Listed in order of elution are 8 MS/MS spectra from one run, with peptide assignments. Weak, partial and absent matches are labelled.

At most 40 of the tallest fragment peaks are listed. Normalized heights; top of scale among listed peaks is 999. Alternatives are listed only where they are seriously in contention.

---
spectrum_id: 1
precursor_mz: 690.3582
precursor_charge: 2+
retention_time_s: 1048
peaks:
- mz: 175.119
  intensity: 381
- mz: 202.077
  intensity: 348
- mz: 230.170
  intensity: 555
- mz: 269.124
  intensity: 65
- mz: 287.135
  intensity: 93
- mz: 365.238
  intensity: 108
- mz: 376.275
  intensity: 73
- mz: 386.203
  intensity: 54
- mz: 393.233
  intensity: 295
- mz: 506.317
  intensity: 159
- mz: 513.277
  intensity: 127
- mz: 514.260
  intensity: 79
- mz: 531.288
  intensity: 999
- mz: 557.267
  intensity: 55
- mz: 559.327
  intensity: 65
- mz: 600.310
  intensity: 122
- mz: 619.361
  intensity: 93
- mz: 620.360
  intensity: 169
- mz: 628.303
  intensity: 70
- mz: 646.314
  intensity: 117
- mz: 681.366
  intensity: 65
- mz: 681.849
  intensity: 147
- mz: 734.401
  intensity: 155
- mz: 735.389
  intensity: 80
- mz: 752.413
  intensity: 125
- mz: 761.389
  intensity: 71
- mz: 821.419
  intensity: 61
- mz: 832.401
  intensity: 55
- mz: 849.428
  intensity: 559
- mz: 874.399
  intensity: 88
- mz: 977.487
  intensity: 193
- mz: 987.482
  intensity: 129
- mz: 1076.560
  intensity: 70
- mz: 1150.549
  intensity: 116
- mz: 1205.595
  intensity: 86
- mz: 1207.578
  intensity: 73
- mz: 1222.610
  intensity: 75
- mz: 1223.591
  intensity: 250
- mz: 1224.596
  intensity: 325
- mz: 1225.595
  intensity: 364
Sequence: (+229.16)-YLNNN(+0.98)QVER, probability 99%
Formula: C56[13C]4H95N16[15N]O20; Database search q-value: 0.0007
Peak identities: 175.119 y1, 230.170 whole tag, 287.135 y2-NH3, 365.238 a1, 386.203 y3-NH3, 393.233 b1, 506.317 b2, 513.277 y4-H2O, 514.260 y4-NH3, 531.288 y4, 620.360 b3, 628.303 y5-H2O, 646.314 y5, 681.849 parent-NH3++, 734.401 b4, 832.401 b5-NH3, 849.428 b5, 874.399 y7, 977.487 b6, 987.482 y8, 1076.560 b7, 1205.595 b8

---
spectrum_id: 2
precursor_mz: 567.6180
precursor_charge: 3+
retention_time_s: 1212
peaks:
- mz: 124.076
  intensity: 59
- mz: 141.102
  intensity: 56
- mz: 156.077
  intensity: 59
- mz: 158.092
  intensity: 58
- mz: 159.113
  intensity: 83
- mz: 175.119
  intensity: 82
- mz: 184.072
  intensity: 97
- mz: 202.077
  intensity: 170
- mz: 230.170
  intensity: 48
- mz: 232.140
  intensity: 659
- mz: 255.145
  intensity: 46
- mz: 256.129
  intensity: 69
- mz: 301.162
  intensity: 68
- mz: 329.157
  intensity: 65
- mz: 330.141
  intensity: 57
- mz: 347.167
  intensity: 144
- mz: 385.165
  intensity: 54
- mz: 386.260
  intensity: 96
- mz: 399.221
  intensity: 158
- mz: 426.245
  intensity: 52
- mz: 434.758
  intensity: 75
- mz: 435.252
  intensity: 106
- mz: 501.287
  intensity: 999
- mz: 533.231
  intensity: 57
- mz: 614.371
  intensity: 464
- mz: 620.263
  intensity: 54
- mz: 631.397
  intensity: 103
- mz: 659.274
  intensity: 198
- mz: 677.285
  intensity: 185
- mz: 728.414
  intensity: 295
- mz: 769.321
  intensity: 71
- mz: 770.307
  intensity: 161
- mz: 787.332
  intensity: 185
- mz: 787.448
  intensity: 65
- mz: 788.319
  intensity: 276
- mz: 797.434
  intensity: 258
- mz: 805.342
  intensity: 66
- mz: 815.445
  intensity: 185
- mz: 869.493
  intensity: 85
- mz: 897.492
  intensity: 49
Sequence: (+229.16)-GVDINSVQGSGEN(-17.03)GR, probability 70%
Peak identities: 158.092 y1-NH3, 175.119 y1, 230.170 whole tag, 232.140 y2, 329.157 y3, 330.141 y7++, 385.165 y8-H2O++, 386.260 b2, 501.287 b3, 614.371 b4, 659.274 y7, 728.414 b5, 769.321 y8-H2O, 770.307 y8-NH3, 787.332 y8, 787.448 a6, 797.434 b6-H2O, 815.445 b6, 897.492 b7-NH3

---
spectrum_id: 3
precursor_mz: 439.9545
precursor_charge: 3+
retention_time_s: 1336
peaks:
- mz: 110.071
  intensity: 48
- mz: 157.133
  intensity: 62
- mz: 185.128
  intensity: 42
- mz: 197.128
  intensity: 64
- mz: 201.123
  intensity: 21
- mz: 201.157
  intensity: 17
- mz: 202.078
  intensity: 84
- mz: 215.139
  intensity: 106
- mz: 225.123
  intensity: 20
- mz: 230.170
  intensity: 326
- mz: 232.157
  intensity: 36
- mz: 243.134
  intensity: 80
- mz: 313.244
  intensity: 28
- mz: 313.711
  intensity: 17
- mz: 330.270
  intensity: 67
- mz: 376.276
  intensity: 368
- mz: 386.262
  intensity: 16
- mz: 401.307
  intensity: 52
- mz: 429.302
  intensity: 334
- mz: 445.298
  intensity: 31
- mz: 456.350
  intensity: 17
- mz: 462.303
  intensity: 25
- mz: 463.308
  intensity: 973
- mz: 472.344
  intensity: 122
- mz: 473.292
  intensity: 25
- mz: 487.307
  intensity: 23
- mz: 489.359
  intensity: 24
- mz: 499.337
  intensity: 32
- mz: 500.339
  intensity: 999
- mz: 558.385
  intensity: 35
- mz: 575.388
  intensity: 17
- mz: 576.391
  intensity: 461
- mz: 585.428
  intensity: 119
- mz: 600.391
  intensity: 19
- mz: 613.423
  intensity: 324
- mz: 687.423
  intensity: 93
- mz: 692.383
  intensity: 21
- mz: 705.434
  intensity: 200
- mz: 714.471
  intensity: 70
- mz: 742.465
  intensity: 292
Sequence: K(+229.16)AALELSK(+229.16), probability 85%; alternatively (+229.16)-KAALELSK(+229.16), probability 5%
Formula: C54[13C]8H110N12[15N]2O16; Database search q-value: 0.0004
Peak identities for the leading candidate: 157.133 int(AL-CO), 185.128 int(AL), 201.123 int(LS), 215.139 int(LE-CO), 225.123 int(LE-H2O), 230.170 whole tag, 232.157 y2++, 243.134 int(LE), 330.270 a1, 376.276 y1, 401.307 a2, 429.302 b2, 445.298 y2-H2O, 463.308 y2, 472.344 a3, 500.339 b3, 558.385 y3-H2O, 576.391 y3, 585.428 a4, 613.423 b4, 687.423 y4-H2O, 705.434 y4, 714.471 a5, 742.465 b5

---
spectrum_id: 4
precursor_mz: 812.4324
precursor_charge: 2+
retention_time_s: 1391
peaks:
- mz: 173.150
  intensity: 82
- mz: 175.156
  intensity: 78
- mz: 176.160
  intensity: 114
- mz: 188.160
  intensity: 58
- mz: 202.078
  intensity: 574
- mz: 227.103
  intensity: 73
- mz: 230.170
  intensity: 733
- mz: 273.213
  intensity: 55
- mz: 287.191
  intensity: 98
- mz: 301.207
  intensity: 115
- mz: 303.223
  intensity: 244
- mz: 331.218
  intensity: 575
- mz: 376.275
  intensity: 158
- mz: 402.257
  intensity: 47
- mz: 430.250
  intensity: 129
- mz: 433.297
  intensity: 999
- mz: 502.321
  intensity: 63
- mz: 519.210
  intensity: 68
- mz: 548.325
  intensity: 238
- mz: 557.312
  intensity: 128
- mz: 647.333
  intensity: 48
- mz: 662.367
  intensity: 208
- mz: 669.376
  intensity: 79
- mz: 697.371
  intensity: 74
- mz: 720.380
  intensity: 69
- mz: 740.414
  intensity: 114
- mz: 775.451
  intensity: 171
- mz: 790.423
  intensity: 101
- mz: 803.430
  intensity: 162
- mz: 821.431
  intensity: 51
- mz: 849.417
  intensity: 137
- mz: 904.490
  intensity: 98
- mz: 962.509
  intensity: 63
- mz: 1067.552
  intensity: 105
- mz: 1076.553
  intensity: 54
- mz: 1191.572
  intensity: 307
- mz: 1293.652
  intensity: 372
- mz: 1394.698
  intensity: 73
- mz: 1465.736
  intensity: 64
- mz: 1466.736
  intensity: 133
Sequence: (+229.16)-TPEYEINN(+0.98)GK(+229.16), probability 99%
Formula: C66[13C]8H116N14[15N]2O24; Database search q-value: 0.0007
Peak identities: 227.103 int(PE), 230.170 whole tag, 303.223 a1, 331.218 b1, 376.275 y1, 433.297 y2, 519.210 int(PEYE), 548.325 y3, 557.312 b3, 647.333 y9++, 662.367 y4, 720.380 b4, 775.451 y5, 803.430 parent-H2O++, 849.417 b5, 904.490 y6, 962.509 b6, 1067.552 y7, 1076.553 b7, 1191.572 b8, 1293.652 y9

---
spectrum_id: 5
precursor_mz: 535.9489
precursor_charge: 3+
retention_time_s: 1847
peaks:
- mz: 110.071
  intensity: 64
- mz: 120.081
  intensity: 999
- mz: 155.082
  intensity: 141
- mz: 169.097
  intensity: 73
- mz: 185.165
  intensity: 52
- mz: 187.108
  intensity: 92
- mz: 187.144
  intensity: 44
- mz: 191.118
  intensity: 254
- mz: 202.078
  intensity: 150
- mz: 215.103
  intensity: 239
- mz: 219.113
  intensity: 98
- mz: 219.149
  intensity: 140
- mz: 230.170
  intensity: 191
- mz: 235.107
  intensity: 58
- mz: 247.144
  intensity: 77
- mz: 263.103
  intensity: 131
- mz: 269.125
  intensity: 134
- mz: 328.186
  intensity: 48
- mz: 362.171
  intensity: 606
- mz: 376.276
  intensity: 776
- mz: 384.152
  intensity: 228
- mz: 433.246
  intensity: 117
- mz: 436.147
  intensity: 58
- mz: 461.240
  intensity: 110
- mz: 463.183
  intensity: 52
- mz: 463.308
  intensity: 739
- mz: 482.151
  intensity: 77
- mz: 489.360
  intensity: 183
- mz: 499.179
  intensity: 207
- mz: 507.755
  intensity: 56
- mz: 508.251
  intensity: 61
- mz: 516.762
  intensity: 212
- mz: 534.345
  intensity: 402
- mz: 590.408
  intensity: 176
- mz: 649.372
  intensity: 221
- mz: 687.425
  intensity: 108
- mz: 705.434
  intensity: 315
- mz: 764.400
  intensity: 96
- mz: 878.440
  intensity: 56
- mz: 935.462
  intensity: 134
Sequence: VDFVIPGNDDASK(+229.16), probability 99%
Formula: C68[13C]4H113N16[15N]O24; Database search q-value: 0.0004
Peak identities: 120.081 imm(F), 155.082 int(PG), 187.108 a2, 215.103 b2, 219.149 int(FV-CO), 230.170 whole tag, 235.107 int(DF-CO), 247.144 int(FV), 263.103 int(DF), 269.125 int(PGN), 362.171 b3, 376.276 y1, 384.152 int(PGND), 433.246 a4, 461.240 b4, 463.308 y2, 499.179 int(PGNDD), 507.755 y8-H2O++, 508.251 y8-NH3++, 516.762 y8++, 534.345 y3, 649.372 y4, 764.400 y5, 878.440 y6, 935.462 y7

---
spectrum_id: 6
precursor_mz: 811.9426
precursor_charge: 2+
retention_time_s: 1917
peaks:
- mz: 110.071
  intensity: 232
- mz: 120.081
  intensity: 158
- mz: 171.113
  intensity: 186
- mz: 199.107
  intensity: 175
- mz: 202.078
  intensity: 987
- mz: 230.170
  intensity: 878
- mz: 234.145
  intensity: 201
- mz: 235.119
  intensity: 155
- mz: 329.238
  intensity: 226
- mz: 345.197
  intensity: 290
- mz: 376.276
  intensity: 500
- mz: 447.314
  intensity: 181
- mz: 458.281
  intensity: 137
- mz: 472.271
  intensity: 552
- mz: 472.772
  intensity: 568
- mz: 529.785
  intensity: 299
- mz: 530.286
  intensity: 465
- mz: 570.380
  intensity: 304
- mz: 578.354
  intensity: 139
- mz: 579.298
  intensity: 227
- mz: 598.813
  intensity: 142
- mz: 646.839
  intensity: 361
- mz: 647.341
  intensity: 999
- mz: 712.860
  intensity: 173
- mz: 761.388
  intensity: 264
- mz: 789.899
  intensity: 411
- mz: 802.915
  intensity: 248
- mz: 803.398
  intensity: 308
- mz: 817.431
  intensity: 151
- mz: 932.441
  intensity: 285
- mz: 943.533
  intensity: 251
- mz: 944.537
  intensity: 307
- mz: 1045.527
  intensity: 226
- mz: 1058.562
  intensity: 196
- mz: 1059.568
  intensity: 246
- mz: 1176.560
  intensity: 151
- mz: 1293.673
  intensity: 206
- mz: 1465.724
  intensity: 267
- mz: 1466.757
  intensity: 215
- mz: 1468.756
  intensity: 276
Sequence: (+229.16)-DLSEEELMAK(+229.16), probability 70%; alternatively (+229.16)-DLSEEEIMAK(+229.16), probability 30%
Peak identities for the leading candidate: 230.170 whole tag, 345.197 b1, 376.276 y1, 447.314 y2, 458.281 b2, 578.354 y3, 803.398 b5, 932.441 b6, 1045.527 b7, 1176.560 b8

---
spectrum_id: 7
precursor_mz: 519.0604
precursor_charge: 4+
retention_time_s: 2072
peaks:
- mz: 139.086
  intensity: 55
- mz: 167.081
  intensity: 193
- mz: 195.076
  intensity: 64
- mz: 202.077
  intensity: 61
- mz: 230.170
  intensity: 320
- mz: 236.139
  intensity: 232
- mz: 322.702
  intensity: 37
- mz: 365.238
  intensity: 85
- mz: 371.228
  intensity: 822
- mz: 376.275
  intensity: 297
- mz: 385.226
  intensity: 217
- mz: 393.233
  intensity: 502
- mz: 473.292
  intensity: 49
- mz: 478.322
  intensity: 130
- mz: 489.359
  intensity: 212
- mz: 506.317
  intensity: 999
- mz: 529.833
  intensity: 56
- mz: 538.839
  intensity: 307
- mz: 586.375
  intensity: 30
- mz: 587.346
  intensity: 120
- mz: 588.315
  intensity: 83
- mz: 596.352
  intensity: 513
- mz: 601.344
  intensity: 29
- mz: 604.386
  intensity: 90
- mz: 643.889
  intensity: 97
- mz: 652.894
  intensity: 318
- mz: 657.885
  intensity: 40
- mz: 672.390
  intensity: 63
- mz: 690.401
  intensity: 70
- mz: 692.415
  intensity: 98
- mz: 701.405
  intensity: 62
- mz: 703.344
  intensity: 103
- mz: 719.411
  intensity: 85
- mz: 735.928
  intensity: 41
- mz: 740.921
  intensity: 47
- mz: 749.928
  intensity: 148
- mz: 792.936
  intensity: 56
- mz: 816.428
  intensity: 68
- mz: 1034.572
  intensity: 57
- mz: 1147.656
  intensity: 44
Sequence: (+229.16)-YLPSPLD(-18.01)K(+229.16)DDIK(+229.16), probability 65%; alternatively (+229.16)-YLPSPLDK(+229.16)D(-18.01)DIK(+229.16), probability 10%
Peak identities for the leading candidate: 230.170 whole tag, 365.238 a1, 376.275 y1, 393.233 b1, 473.292 int(K(+229.16)D), 478.322 a2, 489.359 y2, 506.317 b2, 529.833 y5-H2O++, 538.839 y5++, 586.375 y3-H2O, 587.346 y6++, 588.315 int(K(+229.16)DD), 604.386 y3, 643.889 y7++, 672.390 b4-H2O, 690.401 b4, 692.415 y8++, 701.405 y4-H2O, 719.411 y4, 735.928 y9++, 792.936 b10++

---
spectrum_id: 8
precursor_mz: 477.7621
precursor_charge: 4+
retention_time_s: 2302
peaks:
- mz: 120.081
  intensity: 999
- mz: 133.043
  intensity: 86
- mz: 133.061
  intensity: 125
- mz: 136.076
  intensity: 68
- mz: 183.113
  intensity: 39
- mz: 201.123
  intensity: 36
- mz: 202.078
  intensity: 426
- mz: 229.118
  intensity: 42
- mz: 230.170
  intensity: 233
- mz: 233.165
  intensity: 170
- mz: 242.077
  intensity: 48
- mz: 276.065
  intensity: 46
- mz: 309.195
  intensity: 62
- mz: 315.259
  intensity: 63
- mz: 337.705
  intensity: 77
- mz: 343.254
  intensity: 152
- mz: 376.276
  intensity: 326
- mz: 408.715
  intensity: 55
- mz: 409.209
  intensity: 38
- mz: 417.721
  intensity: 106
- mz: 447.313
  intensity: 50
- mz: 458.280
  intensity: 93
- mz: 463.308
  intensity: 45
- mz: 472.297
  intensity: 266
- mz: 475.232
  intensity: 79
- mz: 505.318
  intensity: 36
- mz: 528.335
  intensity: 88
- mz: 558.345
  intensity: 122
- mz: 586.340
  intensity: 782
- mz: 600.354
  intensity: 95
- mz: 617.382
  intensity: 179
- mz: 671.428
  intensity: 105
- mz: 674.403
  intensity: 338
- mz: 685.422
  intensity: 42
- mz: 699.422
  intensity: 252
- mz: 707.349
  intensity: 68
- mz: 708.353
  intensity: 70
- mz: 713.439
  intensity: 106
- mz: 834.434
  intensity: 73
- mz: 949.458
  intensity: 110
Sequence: (+229.16)-IENIFIDC(+57.02)GAT(-18.01)SK(+229.16), probability 85%
Formula: C79[13C]8H140N18[15N]2O25S; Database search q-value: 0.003
Peak identities: 120.081 imm(F), 133.043 imm(C(cam)), 201.123 int(ID-CO), 229.118 int(ID), 230.170 whole tag, 276.065 int(DC(+57.02)), 309.195 y4++, 315.259 a1, 337.705 y5++, 343.254 b1, 376.276 y1, 408.715 y6-H2O++, 409.209 y6-NH3++, 417.721 y6++, 463.308 y2, 472.297 b2, 475.232 y7++, 528.335 y3-H2O, 558.345 a3, 586.340 b3, 600.354 y4-NH3, 617.382 y4, 671.428 a4, 674.403 y5, 699.422 b4, 834.434 y6, 949.458 y7

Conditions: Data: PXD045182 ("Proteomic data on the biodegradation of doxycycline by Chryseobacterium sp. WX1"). Sample source (organism): Chryseobacterium sp. P567. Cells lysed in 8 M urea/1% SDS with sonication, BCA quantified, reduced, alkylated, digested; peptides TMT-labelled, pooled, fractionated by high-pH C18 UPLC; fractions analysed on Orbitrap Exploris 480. Sample details: strain: WX1; material: cells; time: 24 h; medium: doxycycline degradation medium. The sample was digested using trypsin. MS instrument: Orbitrap Exploris 480 | fragmentation: HCD.